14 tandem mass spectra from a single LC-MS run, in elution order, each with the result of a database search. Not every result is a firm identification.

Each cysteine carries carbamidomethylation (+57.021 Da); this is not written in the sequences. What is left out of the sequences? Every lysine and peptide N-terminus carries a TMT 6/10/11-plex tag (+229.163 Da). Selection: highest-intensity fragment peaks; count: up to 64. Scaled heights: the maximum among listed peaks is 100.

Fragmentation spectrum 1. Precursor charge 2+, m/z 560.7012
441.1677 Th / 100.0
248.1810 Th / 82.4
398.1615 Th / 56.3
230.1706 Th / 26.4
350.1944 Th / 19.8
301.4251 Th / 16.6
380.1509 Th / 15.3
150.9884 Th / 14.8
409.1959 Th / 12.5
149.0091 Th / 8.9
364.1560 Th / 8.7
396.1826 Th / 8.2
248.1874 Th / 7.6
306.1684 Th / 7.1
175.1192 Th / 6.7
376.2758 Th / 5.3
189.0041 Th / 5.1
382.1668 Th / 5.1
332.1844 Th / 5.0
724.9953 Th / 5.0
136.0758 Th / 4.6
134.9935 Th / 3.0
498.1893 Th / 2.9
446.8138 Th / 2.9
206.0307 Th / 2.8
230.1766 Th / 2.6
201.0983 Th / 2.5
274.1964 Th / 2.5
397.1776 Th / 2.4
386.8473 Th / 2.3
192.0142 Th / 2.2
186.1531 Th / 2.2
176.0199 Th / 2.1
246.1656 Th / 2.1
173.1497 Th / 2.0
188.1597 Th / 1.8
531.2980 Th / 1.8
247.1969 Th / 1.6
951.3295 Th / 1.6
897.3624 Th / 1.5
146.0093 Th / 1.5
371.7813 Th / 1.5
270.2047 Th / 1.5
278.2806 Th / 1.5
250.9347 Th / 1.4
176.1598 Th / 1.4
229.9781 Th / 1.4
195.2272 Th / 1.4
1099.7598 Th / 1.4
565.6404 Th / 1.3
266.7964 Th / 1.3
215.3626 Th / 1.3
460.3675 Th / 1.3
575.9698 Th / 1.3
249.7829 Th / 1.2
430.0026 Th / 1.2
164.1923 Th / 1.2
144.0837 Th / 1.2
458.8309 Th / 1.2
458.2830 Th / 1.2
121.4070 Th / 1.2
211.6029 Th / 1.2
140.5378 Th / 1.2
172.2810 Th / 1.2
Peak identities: none made
Possible identities: not identified
Measured neutral mass: 1119.388 Da

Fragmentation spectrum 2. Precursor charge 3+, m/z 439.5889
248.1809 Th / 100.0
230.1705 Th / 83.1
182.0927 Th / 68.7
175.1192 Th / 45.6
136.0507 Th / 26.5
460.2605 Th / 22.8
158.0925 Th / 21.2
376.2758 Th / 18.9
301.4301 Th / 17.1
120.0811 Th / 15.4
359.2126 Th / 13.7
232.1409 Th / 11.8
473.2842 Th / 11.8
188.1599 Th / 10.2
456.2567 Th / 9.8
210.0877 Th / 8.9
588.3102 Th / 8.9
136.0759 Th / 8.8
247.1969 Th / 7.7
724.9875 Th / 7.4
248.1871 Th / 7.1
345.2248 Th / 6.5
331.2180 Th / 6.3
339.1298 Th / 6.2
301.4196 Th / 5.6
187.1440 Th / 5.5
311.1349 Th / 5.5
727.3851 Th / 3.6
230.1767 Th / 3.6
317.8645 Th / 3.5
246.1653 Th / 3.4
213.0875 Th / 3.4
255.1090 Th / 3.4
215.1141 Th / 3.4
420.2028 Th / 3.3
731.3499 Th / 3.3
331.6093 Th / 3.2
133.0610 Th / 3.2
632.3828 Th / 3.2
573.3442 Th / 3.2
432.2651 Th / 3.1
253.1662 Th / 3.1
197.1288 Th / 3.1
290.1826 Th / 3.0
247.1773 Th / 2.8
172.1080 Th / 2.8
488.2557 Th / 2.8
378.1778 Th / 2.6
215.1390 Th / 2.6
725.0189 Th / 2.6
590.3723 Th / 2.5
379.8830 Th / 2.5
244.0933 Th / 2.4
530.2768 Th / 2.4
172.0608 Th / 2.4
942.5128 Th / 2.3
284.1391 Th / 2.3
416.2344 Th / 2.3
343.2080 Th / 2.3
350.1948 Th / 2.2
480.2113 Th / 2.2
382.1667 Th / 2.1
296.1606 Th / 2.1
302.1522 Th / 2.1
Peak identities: y1-NH3 (158.0925), y1 (175.1192), y2-NH3 (215.1141), intact tag (230.1705), y2 (232.1409), a1 (331.2180), y3 (345.2248), b1 (359.2126), a2 (432.2651), y4-NH3 (456.2567), b2 (460.2605), y4 (473.2842), b3 (573.3442), y5 (588.3102), y6-NH3 (727.3851)
Possible identities:
1) ETLRDQLGR - 0.99
Chemical formula: C52[13C]4H98N17[15N]O18 | Precursor mass error: +2.9 ppm | Intensity explained: 38% | Protein match: Lysosomal-trafficking regulator (Lyst, P97412) | Measured neutral mass: 1315.745 Da | Residues whose order the peaks leave open: none

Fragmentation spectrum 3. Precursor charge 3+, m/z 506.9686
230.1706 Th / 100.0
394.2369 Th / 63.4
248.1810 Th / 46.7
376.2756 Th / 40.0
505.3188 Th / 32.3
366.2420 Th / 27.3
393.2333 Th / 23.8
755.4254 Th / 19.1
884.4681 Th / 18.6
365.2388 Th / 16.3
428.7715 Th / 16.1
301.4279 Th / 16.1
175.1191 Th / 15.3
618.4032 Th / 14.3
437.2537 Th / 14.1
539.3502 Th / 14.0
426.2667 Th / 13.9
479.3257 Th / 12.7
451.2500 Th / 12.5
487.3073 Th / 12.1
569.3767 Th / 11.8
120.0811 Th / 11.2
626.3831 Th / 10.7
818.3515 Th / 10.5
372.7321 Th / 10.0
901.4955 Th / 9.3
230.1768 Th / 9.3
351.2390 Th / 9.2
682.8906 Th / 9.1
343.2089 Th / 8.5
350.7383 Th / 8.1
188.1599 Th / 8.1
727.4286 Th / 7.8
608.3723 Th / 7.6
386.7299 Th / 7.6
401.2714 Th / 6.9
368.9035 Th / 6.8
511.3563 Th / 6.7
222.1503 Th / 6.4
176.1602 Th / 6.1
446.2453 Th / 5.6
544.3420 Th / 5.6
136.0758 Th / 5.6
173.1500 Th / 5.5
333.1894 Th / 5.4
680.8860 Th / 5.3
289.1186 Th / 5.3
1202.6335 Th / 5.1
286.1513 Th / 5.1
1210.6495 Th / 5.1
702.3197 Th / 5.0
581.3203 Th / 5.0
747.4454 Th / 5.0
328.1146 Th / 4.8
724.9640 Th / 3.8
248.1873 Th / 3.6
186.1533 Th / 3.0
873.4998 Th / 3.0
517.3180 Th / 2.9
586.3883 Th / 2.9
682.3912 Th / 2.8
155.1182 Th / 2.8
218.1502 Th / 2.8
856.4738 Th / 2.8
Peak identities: b2^2+ (222.1503), intact tag (230.1706), y1 (376.2756), b5^2+ (386.7299), b2-NH3 (426.2667), b6^2+ (451.2500), y2-H2O (487.3073), y2 (505.3188), b3-NH3 (539.3502), y3 (618.4032), b4-NH3 (626.3831), y4 (747.4454), b5-NH3 (755.4254), a6 (873.4998), b6-NH3 (884.4681), b6 (901.4955)
Possible identities:
1) GRLSEEIEK - 0.90
Chemical formula: C60[13C]8H117N15[15N]2O21 | Precursor mass error: +1.4 ppm | Intensity explained: 40% | Protein match: Liprin-alpha 4 (Ppfia4, B8QI36) | Measured neutral mass: 1517.884 Da | Residues whose order the peaks leave open: G1-R2, L3-E5

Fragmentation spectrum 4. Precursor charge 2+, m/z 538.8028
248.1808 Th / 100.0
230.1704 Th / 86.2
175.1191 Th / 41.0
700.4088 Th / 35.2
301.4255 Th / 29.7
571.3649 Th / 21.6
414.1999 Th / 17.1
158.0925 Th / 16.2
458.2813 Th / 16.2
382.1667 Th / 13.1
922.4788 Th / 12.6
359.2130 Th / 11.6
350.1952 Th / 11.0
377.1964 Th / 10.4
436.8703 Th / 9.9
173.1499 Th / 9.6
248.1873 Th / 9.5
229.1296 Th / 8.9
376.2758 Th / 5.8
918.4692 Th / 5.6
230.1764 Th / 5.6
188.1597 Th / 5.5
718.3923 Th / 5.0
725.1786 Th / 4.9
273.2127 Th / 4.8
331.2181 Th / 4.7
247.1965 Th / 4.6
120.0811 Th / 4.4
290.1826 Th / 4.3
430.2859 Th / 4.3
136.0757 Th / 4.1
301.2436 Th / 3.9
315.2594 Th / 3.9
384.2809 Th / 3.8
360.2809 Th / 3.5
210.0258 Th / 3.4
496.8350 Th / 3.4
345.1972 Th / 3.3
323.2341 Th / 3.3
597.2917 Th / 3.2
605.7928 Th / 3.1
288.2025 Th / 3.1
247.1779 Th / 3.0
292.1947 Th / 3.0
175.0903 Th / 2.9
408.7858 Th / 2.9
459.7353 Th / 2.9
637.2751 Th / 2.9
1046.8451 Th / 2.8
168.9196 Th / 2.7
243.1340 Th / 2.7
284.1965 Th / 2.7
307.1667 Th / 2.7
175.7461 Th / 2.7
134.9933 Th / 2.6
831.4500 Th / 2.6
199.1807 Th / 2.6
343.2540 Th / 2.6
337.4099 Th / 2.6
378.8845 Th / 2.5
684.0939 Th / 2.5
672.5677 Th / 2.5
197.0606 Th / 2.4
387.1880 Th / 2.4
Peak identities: y1-NH3 (158.0925), y1 (175.1191), y2-NH3 (229.1296), intact tag (230.1704), a1 (331.2181), b1 (359.2130), y3 (377.1964), a2 (430.2859), b2 (458.2813), b3 (571.3649), b4 (700.4088), y6 (718.3923), b5 (831.4500)
Possible identities:
1) EVLEMAR - 0.75
2) another sequence or form - 0.25
Measured neutral mass: 1075.591 Da

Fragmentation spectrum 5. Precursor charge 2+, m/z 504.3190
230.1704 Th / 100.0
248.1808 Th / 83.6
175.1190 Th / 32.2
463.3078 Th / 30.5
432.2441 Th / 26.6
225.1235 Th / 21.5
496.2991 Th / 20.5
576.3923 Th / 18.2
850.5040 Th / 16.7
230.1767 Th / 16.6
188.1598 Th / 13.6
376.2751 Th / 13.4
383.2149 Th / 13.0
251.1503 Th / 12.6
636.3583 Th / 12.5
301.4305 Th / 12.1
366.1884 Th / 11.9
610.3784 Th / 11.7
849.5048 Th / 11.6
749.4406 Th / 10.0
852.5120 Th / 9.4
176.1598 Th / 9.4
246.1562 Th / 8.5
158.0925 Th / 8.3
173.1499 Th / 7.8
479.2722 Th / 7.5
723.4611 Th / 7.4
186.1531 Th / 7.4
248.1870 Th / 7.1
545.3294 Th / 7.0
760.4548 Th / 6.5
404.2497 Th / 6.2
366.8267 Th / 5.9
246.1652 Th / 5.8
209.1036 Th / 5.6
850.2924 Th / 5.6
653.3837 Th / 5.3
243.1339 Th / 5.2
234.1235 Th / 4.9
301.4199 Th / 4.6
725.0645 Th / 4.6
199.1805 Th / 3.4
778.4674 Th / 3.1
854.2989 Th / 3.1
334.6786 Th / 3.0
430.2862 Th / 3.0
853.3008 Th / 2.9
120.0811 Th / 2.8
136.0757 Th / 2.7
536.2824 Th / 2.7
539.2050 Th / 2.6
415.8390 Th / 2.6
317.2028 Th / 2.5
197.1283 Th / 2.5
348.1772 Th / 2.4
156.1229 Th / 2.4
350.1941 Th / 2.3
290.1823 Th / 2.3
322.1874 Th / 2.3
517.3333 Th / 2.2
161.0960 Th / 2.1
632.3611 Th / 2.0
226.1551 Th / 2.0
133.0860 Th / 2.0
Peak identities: none made
Possible identities: no confident match
Measured neutral mass: 1006.623 Da

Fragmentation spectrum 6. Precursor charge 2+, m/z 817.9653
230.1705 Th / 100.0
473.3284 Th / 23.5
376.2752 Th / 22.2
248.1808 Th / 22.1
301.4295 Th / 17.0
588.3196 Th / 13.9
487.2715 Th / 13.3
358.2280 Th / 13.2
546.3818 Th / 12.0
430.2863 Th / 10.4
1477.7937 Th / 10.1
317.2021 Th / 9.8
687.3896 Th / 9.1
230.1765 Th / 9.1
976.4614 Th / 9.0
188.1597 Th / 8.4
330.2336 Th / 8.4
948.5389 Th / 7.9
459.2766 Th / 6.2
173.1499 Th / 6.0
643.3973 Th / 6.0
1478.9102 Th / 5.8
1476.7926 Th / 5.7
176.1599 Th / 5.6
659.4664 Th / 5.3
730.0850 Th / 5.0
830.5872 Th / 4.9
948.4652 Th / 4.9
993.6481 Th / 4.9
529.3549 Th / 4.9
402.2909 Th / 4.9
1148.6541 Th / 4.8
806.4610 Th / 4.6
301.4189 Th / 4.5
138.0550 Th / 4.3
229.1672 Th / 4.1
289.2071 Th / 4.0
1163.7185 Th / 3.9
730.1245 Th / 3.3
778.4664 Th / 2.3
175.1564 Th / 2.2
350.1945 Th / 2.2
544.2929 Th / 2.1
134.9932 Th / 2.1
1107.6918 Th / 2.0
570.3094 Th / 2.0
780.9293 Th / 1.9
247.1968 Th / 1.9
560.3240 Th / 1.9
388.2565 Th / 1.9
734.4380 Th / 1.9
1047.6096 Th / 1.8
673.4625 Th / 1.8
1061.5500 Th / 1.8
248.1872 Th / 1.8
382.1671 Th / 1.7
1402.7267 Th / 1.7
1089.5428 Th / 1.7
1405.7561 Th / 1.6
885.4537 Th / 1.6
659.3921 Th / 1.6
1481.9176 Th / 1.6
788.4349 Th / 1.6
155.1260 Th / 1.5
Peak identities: intact tag (230.1705), a2 (330.2336), b2 (358.2280), y1 (376.2752), a3 (459.2766), b3 (487.2715), a4 (560.3240), b4-H2O (570.3094), b4 (588.3196), y6 (1047.6096), y7 (1148.6541)
Possible identities:
1) GAETTREERK - 0.55
2) another sequence or form - 0.45
Measured neutral mass: 1633.916 Da
Another precursor seems to contribute: SIVNYKPK, 2+, precursor 818.53. Ions: b2 (430.2863), y2 (473.3284), b3 (529.3549), b4 (643.3973), b5 (806.4610), y3 (830.5872), y4 (993.6481), y5 (1107.6918), b6 (1163.7185)

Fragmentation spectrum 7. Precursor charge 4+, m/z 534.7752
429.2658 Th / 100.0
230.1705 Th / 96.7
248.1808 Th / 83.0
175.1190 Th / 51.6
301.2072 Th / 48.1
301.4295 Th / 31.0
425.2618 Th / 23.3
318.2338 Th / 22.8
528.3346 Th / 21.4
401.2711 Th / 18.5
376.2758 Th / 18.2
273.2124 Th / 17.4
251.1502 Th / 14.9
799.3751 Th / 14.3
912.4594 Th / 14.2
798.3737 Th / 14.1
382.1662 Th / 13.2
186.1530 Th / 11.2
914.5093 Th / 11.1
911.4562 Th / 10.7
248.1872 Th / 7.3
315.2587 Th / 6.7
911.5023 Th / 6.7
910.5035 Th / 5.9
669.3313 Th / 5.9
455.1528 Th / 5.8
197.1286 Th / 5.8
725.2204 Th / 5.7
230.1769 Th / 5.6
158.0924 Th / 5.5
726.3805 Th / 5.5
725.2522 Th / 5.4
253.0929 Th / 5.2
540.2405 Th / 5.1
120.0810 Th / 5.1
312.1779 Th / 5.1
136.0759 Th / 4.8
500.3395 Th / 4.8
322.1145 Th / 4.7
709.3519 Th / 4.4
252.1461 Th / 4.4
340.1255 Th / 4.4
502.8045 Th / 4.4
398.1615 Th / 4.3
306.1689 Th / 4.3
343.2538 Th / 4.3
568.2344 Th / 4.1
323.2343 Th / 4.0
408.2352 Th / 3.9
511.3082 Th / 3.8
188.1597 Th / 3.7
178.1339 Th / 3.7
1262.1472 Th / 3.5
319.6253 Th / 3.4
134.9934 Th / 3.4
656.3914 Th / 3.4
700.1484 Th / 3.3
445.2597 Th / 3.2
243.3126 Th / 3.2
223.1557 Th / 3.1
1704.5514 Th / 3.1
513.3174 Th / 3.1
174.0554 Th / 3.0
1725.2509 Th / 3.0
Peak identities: none made
Possible identities: unassigned
Measured neutral mass: 2135.072 Da

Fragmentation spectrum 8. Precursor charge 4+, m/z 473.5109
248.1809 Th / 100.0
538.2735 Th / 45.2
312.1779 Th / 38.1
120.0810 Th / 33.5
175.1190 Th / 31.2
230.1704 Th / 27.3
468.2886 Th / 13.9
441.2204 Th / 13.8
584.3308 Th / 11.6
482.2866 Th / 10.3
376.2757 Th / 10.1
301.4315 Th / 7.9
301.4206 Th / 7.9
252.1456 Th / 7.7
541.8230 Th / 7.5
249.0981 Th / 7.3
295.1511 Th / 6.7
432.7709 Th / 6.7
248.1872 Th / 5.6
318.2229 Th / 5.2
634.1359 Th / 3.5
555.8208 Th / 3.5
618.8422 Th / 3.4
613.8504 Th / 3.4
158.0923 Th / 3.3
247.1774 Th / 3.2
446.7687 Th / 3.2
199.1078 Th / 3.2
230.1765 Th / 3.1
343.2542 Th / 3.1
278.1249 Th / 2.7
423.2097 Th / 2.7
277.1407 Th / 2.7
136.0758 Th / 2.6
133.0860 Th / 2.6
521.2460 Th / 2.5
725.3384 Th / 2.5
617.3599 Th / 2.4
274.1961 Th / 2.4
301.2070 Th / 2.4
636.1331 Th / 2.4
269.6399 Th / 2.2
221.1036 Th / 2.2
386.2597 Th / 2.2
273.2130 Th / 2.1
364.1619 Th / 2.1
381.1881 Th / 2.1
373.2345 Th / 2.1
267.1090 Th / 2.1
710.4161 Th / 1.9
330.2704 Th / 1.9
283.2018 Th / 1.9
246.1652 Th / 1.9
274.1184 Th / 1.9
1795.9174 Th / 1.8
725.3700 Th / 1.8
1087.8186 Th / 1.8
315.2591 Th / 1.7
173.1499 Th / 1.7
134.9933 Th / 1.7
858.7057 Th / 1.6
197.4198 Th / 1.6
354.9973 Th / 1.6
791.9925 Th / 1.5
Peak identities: none made
Possible identities: unidentified
Measured neutral mass: 1890.014 Da

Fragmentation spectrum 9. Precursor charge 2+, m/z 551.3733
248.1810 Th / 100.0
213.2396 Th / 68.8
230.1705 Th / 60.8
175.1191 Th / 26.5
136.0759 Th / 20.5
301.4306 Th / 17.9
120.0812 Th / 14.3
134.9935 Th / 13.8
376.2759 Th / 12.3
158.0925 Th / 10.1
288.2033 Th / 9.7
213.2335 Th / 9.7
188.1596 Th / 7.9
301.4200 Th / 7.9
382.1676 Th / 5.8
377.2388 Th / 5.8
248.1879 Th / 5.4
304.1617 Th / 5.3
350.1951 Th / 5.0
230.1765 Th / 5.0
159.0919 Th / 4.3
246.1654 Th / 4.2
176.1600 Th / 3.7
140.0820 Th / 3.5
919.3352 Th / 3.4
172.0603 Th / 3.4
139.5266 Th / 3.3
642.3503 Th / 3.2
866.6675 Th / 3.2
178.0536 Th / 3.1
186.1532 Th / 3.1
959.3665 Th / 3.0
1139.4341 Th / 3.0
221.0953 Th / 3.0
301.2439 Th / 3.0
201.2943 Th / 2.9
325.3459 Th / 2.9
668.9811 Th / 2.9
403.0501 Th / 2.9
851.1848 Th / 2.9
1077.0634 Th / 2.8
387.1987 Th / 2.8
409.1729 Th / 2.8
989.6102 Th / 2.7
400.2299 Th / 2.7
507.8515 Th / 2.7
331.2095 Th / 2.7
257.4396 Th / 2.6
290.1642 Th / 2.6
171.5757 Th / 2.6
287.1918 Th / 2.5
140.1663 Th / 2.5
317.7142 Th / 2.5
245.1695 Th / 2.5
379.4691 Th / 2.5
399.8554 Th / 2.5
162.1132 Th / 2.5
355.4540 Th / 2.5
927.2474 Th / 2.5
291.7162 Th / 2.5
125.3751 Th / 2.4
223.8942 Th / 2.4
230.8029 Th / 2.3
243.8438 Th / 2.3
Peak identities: none made
Possible identities: unknown
Measured neutral mass: 1100.732 Da

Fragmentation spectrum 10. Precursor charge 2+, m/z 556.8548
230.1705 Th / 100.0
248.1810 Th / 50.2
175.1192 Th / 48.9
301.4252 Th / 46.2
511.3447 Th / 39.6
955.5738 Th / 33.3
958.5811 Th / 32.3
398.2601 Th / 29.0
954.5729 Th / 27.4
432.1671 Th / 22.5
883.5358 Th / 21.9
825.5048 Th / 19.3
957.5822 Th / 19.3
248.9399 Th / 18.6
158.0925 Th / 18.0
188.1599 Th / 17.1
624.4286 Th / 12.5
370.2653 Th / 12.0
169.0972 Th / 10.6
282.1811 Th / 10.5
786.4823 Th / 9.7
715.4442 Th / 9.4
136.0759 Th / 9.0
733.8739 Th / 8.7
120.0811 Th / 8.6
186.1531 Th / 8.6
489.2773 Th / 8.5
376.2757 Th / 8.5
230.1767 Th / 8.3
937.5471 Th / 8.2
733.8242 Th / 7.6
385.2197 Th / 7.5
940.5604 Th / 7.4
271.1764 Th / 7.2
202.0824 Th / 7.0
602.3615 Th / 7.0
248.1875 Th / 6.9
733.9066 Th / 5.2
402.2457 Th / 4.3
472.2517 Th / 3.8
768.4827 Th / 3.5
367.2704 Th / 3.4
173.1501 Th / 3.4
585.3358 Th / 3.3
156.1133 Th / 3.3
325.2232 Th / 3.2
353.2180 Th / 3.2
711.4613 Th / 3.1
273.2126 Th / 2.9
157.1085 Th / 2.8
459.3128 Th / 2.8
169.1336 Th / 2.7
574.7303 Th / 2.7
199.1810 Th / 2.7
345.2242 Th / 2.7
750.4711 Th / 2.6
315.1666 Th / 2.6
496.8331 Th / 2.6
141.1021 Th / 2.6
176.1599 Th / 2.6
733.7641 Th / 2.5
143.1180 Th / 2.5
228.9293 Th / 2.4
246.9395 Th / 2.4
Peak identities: none made
Possible identities: unassigned
Measured neutral mass: 1111.695 Da

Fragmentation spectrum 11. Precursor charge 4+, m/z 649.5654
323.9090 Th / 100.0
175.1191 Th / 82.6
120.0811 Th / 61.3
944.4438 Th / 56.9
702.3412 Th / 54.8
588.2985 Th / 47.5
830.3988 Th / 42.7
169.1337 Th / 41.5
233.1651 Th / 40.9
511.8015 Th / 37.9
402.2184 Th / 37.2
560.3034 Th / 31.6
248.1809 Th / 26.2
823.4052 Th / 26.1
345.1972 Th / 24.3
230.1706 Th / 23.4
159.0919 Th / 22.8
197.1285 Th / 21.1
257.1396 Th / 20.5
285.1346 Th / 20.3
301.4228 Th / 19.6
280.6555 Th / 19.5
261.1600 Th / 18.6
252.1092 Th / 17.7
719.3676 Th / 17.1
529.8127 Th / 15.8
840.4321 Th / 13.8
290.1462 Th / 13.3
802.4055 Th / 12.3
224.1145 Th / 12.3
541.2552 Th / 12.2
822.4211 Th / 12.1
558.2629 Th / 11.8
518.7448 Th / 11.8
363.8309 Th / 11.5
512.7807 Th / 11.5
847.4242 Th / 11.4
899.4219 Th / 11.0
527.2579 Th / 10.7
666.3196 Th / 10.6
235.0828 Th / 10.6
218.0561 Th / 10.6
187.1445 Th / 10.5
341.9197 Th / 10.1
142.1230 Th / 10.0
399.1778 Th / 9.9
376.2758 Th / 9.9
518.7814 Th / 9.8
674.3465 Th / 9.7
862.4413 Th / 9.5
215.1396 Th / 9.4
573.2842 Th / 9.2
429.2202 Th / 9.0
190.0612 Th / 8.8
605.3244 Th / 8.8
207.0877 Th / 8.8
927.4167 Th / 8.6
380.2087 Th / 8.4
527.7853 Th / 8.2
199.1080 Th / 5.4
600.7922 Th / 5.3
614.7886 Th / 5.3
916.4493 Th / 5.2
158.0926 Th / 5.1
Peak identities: none made
Possible identities: no reliable match
Measured neutral mass: 2594.232 Da

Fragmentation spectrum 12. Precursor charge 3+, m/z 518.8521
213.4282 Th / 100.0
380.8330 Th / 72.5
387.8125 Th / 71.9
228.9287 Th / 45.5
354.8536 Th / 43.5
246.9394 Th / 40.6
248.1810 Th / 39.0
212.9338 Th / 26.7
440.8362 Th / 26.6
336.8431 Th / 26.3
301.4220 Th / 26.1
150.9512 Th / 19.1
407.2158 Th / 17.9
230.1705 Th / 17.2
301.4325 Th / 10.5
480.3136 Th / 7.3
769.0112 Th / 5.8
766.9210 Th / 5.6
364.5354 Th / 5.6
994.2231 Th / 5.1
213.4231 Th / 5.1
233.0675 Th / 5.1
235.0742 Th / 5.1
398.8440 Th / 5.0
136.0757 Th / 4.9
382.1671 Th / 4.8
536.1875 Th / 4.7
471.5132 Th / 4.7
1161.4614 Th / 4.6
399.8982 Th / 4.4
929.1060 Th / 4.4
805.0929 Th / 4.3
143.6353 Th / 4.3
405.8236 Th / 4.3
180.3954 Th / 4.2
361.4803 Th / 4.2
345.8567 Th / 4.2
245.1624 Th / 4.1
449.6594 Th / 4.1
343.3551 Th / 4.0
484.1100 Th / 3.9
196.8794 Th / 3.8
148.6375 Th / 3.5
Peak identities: none made
Possible identities: no confident match
Measured neutral mass: 1553.534 Da

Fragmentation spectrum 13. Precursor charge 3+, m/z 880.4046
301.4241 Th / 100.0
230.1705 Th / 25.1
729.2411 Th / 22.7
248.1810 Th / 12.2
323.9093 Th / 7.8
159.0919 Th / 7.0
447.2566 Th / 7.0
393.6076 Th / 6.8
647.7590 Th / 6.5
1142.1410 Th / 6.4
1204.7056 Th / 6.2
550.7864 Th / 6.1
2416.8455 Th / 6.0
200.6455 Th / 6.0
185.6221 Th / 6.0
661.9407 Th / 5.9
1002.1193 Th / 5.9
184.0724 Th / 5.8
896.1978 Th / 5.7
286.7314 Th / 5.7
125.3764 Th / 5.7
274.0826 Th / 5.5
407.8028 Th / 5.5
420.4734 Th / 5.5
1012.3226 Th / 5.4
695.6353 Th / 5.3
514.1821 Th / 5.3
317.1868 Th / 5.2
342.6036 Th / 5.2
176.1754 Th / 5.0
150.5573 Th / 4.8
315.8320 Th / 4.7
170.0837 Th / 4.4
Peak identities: none made
Possible identities: unknown
Measured neutral mass: 2638.192 Da

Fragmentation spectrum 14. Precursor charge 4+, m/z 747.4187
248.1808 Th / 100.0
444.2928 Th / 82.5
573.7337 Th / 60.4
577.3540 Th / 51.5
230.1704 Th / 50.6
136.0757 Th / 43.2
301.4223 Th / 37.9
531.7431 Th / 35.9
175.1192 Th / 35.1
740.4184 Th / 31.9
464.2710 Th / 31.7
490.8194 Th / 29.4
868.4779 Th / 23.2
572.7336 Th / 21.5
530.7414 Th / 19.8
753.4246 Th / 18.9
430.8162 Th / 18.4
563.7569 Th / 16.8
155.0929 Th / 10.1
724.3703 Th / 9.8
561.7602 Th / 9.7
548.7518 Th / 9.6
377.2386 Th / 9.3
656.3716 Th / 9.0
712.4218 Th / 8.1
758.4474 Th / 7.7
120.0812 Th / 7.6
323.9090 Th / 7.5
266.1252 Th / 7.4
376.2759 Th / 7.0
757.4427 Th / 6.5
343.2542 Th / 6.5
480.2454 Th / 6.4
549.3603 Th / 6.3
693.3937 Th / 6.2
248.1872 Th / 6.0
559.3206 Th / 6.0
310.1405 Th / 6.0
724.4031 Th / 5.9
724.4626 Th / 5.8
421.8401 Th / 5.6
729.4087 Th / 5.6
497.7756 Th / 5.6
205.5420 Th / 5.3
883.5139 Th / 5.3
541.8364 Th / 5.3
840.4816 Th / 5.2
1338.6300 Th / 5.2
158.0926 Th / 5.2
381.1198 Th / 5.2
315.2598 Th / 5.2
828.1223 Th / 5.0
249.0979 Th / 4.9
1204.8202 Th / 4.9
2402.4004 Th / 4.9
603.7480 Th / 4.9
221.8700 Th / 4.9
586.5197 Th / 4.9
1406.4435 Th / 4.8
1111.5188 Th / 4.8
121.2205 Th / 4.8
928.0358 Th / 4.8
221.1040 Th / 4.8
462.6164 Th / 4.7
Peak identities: none made
Possible identities: unidentified
Measured neutral mass: 2985.646 Da

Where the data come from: This sample is of Mus musculus origin. Sample conditions: run type: fraction series; material: hippocampus; time: 12 months of age; extract: RIPA-insoluble fraction (8 M urea, 2% SDS); tmt mix: wild type and N40K transgenic; fraction: 35. The proteins had been digested by trypsin. Spectra were recorded on Q Exactive HF using HCD fragmentation.